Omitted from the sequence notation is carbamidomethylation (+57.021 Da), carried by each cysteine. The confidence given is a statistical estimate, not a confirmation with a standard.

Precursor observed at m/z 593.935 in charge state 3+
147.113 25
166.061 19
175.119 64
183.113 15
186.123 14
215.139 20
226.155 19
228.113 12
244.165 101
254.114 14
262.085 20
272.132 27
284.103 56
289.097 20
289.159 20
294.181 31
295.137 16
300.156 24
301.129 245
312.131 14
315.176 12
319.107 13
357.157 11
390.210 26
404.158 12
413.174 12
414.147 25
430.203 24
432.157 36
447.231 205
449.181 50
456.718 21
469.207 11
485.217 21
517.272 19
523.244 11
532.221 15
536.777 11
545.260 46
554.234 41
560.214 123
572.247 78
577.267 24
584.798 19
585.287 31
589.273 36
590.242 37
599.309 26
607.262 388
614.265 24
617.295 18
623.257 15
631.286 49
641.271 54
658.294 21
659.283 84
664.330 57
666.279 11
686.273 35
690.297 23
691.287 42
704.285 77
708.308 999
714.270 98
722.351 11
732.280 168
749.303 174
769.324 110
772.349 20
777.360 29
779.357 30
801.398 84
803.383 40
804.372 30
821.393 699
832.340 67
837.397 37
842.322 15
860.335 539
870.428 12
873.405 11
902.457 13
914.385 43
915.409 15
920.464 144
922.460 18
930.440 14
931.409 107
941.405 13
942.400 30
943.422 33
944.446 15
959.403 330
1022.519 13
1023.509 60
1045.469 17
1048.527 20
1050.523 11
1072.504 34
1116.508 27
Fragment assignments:
ion	m/z
y1+ +R	175.119
y2+ +N	289.159
y3+ +T	390.210
y4+ +G	447.231
y5+ +C	607.262
y6+ +T	708.308
y7+ +I	821.393
y8+ +V	920.464
y9+ +Q	1048.527
b2+ +YH	301.129
b4+ +PS	485.217
b5+ +S	572.247
b6+ +C	732.280
b7+ +Q	860.335
b8+ +V	959.403
y2-NH3+	272.132
y4-NH3+	430.203
y5-NH3+	590.242
y6-H2O+	690.297
y6-NH3+	691.287
y7-H2O+	803.383
y7-NH3+	804.372
y8-H2O+	902.457
b5-H2O+	554.234
b6-H2O+	714.270
b7-H2O+	842.322
b8-H2O+	941.405
a6+	704.285
a7+	832.340
a8+	931.409
internal IT	215.139
internal TC	262.085
internal CQ	289.097
internal TCG	319.107
internal PSSC	432.157
internal PSSCQ	560.214
internal PSSCQV	659.283
Rank 1: YHPSSCQVITCGTNR
Match confidence: firm
Close rivals: none
Mods: only the fixed ones
Elemental formula: C72H114N24O25S2
Theoretical neutral mass: 1778.7828 Da
Share of listed intensity explained: 72%
Backbone bonds with an ion: 12 of 14
Source protein: Cilia- and flagella-associated protein 52 (g.14670, A0A1B6GZ07)
Position in protein: 550-564
Measured neutral mass: 1778.783 Da

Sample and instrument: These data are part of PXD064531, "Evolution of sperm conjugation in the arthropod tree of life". The sample: organism: Cuerna striata; material: spermatostyles (pooled from several males); extract: SDS-PAGE gel slice, in-gel tryptic digest; fraction: gel slice 2. Peptides were generated by digestion with trypsin. The measurements were made on Orbitrap Fusion Lumos.